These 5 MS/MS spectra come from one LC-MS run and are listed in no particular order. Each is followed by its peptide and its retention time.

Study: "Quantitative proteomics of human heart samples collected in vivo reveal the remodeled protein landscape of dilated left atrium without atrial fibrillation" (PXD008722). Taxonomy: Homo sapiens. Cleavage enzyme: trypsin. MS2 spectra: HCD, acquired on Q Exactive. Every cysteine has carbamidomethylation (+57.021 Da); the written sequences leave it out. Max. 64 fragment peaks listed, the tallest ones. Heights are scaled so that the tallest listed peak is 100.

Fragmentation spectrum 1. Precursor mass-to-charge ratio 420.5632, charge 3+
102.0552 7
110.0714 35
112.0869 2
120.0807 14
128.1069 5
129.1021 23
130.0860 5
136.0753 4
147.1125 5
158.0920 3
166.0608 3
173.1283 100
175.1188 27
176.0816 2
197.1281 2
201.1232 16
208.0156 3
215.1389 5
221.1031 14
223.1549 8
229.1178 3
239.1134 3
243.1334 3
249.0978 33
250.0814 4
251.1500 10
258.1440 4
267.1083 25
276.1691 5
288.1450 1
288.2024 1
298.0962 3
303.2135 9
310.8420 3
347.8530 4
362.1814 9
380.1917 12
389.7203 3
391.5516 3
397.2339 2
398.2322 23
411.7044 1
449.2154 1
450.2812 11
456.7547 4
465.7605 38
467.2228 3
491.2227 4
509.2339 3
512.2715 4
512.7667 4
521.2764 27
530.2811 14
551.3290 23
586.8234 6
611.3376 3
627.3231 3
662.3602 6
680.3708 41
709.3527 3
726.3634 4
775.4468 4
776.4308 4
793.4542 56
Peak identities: a2 173.1283 | y6 793.4542 | y5 680.3708 | y7²⁺ 465.7605 | Imm-H 110.0714 | EH-H2O internal 249.0978 | y1 175.1188 | y8-H2O²⁺ 521.2764 | EH internal 267.1083 | y4 551.3290 | b2 201.1232 | y8²⁺ 530.2811 | Imm-F 120.0807 | LEH internal 380.1917 | y3 450.2812 | HL internal 251.1500 | LEH-H2O internal 362.1814 | y2 303.2135 | HL-CO internal 223.1549 | Imm-E 102.0552 | y5-H2O 662.3602 | y9²⁺ 586.8234 | LE-CO internal 215.1389 | y4²⁺ 276.1691 | y6-H2O 775.4468 | y7-H2O²⁺ 456.7547 | y6-NH3 776.4308 | EH-CO internal 239.1134 | y9³⁺ 391.5516 | EHLE internal 509.2339 | LE internal 243.1334 | y1-NH3 158.0920 | b4 467.2228 | b6 709.3527 | y7³⁺ 310.8420 | Imm-R-NH3 112.0869 | y6²⁺ 397.2339 | b4-H2O 449.2154
Best hit: SLEHLETFKR [99%]
Recorded at 22.2 min

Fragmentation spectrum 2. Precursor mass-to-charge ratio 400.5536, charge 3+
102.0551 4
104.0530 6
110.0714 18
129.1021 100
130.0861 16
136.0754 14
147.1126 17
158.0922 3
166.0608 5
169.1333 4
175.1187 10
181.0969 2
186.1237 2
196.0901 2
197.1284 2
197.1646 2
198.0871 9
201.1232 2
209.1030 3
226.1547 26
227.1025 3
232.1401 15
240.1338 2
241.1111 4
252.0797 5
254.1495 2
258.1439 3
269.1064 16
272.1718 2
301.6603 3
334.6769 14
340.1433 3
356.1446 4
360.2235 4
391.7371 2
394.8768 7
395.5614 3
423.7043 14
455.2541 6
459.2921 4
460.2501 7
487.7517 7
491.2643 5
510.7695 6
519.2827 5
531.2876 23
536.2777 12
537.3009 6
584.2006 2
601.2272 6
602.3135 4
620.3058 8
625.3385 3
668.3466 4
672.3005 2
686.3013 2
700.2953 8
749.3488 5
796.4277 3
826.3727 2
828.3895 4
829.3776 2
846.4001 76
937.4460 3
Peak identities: y1-H2O 129.1021 | y7 846.4001 | b2 226.1547 | y1 147.1126 | y1-NH3 130.0861 | y7²⁺ 423.7043 | y9²⁺ 536.2777 | PEEMNV internal 700.2953 | y5 620.3058 | prec-NH3³⁺ 394.8768 | y8²⁺ 487.7517 | Imm-M 104.0530 | PEEMN internal 601.2272 | y4 491.2643 | y6 749.3488 | PEE internal 356.1446 | y3 360.2235 | Imm-E 102.0551 | y7-H2O 828.3895 | b8-NH3 937.4460 | y7-NH3 829.3776
Best hit: KPKPEEMNVK [99%]
Recorded at 7.7 min

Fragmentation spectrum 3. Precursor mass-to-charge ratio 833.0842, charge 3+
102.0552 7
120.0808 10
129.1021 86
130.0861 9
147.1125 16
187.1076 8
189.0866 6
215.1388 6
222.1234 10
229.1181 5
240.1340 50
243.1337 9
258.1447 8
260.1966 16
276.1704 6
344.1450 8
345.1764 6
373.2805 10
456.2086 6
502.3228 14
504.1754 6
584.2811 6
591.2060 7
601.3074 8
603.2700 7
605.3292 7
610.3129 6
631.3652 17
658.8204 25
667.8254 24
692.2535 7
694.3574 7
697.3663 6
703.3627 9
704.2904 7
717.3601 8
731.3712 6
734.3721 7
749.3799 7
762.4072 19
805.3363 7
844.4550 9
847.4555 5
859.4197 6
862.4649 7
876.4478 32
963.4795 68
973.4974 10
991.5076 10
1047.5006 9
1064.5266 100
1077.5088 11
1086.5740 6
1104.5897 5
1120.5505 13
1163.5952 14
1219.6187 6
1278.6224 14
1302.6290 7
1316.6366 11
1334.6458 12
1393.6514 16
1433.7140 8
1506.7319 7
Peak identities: y9 1064.5266 | y1-H2O 129.1021 | y8 963.4795 | b2-H2O 240.1340 | y7 876.4478 | b11-H2O²⁺ 658.8204 | b11²⁺ 667.8254 | y6 762.4072 | y5 631.3652 | y1 147.1125 | y12 1393.6514 | y2 260.1966 | y4 502.3228 | y10 1163.5952 | y11 1278.6224 | y19²⁺ 1120.5505 | b11 1334.6458 | b11-H2O 1316.6366 | y3 373.2805 | b8-H2O 973.4974 | Imm-F 120.0808 | b8 991.5076 | y9-NH3 1047.5006 | LE internal 243.1337 | y1-NH3 130.0861 | b7-H2O 844.4550 | LDD internal 344.1450 | b12 1433.7140 | b10-H2O²⁺ 601.3074 | b12²⁺ 717.3601 | b2 258.1447 | b5-H2O 603.2700 | b6 749.3799 | b7 862.4649 | y13 1506.7319 | a1 102.0552 | FK internal 276.1704 | b6-H2O 731.3712 | b4-H2O 456.2086 | b9-H2O 1086.5740 | b10 1219.6187 | b10²⁺ 610.3129 | b3 345.1764 | LE-CO internal 215.1388 | NMEQ(deam) internal 504.1754 | TS internal 189.0866 | y7-NH3 859.4197 | LD internal 229.1181 | b9 1104.5897
Best hit: EKSEFKLELDDVTSNMEQ(deam)IIK [99%]
Recorded at 54.9 min

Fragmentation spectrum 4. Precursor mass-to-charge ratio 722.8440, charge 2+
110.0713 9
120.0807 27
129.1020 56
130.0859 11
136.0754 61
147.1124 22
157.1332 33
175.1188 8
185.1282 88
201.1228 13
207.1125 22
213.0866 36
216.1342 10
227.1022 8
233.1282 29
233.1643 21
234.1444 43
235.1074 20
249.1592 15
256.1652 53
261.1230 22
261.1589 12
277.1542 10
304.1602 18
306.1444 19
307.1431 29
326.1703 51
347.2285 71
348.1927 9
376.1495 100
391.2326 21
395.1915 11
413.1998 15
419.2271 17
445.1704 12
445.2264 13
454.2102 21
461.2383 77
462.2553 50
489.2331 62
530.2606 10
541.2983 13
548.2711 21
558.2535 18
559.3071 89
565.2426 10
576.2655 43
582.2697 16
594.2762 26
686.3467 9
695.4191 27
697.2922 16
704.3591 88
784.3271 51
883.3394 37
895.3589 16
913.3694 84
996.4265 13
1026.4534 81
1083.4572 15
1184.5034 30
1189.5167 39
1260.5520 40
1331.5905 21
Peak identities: b2 185.1282 | y7 913.3694 | y8 1026.4534 | Imm-Y 136.0754 | y1-H2O 129.1020 | b3 256.1652 | y6 784.3271 | y10 1260.5520 | y9 1189.5167 | a2 157.1332 | y2 307.1431 | Imm-F 120.0807 | y1 147.1124 | y3 454.2102 | y11 1331.5905 | a4 391.2326 | AAY internal 306.1444 | b4 419.2271 | y4 582.2697 | y7-H2O 895.3589 | y5 697.2922 | y1-NH3 130.0859 | y4-NH3 565.2426 | AYL internal 348.1927
Best hit: IAAYLQ(deam)SDQFCK [99%]
Recorded at 37.3 min

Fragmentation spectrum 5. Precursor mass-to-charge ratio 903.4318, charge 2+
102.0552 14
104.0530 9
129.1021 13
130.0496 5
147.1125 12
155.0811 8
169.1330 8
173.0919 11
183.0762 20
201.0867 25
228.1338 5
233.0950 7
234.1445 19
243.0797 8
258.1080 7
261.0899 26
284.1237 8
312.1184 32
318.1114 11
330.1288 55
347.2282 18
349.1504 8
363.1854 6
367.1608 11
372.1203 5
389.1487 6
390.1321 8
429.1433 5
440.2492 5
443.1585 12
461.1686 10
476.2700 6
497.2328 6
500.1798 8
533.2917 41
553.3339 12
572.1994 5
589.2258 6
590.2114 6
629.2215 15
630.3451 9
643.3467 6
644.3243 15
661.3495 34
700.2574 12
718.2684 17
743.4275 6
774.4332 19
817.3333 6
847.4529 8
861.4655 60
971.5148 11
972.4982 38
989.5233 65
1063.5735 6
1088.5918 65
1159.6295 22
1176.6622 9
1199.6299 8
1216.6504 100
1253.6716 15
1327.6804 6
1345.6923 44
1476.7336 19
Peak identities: y12 1216.6504 | y10 1088.5918 | y9 989.5233 | y8 861.4655 | b3 330.1288 | y13 1345.6923 | y5 533.2917 | y9-NH3 972.4982 | y6 661.3495 | b3-H2O 312.1184 | EM internal 261.0899 | b2 201.0867 | y11 1159.6295 | b2-H2O 183.0762 | y14 1476.7336 | y2 234.1445 | y7 774.4332 | y3 347.2282 | b7 718.2684 | b6-H2O 629.2215 | y6-NH3 644.3243 | a1 102.0552 | y1-H2O 129.1021 | b4-H2O 443.1585 | b7-H2O 700.2574 | y1 147.1125 | MEG internal 318.1114 | a2 173.0919 | y9-H2O 971.5148 | b4 461.1686 | Imm-M 104.0530 | y12-NH3 1199.6299 | EME internal 390.1321 | EM-H2O internal 243.0797 | EM-CO internal 233.0950 | EGA internal 258.1080 | b8 817.3333 | y13-H2O 1327.6804 | MEGA internal 389.1487 | y4 476.2700 | b5 590.2114 | b5-H2O 572.1994 | VQ internal 228.1338 | EME-H2O internal 372.1203
Best hit: Q(deam)AEMEGAVQSIQGELSK [99%]
Recorded at 50.0 min